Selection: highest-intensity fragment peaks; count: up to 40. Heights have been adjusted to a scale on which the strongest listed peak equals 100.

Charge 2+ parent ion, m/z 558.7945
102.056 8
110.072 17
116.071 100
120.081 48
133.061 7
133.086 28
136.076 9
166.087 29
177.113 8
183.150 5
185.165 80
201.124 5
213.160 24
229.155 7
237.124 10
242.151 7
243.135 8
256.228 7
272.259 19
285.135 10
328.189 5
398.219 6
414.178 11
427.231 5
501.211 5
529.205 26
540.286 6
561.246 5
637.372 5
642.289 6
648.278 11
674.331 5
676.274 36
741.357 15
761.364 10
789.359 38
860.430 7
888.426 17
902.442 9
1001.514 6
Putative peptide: VLDFEHFLP - near certain, 98%
Modified residues: none; Formula: C55H77N11O14; Calculated monoisotopic mass: 1115.5651 Da; Error: +8.3 ppm; Matched intensity: 59%; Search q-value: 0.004; Protein: Myosin light polypeptide 6 (MYL6, P60660); Species: Homo sapiens; Measured neutral mass: 1115.574 Da; Specificity: one end was not made by the enzyme; Stretches of unproven order: V1-L2, F4-H6
Peak annotations:
m/z 102.056: immonium E
m/z 110.072: immonium H
m/z 116.071: y1
m/z 120.081: immonium F
m/z 185.165: a2
m/z 213.160: b2
m/z 229.155: y2
m/z 285.135: int HF
m/z 328.189: b3
m/z 398.219: int HFL
m/z 414.178: int FEH
m/z 529.205: int DFEH
m/z 561.246: int FEHF
m/z 741.357: b6
m/z 860.430: a7
m/z 888.426: b7
m/z 1001.514: b8

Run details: The specimen is from Homo sapiens. Sample conditions: strain: SK-MEL-103; material: cells; treatment: bait: FLAG-S-NRAS Q61R; extract: tandem affinity purification (anti-FLAG then S-protein). Proteolysis was carried out with trypsin. These are HCD spectra acquired on Q Exactive.